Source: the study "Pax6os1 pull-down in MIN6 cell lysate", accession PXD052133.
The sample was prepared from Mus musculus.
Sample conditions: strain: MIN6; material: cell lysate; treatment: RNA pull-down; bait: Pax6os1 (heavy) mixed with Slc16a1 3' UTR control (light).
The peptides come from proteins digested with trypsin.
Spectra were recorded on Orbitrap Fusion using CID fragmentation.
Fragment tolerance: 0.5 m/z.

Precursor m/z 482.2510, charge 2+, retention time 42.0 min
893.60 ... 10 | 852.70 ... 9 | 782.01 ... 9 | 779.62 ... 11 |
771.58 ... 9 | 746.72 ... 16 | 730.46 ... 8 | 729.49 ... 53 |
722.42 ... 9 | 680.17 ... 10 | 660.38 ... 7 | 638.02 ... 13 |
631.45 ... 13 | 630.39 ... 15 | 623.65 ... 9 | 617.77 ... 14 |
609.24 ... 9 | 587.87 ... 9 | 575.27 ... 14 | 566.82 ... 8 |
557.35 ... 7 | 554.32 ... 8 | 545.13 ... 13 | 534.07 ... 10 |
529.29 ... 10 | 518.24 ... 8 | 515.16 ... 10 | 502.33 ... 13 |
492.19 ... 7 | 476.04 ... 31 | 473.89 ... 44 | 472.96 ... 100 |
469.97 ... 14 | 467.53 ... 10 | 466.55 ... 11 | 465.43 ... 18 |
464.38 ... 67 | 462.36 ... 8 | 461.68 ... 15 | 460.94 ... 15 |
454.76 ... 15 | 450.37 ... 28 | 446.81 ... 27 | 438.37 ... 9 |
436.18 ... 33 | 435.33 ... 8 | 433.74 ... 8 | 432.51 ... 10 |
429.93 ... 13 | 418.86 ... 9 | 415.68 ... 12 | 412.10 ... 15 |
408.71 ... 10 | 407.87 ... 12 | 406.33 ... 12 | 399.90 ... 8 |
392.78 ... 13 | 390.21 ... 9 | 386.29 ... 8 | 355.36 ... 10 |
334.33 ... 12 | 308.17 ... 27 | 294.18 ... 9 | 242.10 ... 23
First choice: SM(ox)VQFIGR(+10)
Posterior probability: 99%
Other contenders: n/a
Formula: C35[13C]6H68N8[15N]4O12S; Cleavages seen: 5 of 7; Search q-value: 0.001; Protein match: Mitochondrial carrier homolog 2 (Mtch2, Q791V5); Order taken from the database: S1-M2, G7-R8
Fragment assignments:
y2: 242.10
y3: 355.36
y4: 502.33
y5: 630.39
y6: 729.49
b3: 334.33
b4: 462.36
b5: 609.24
b6: 722.42
parent-H2O++: 472.96
y6 isotope: 730.46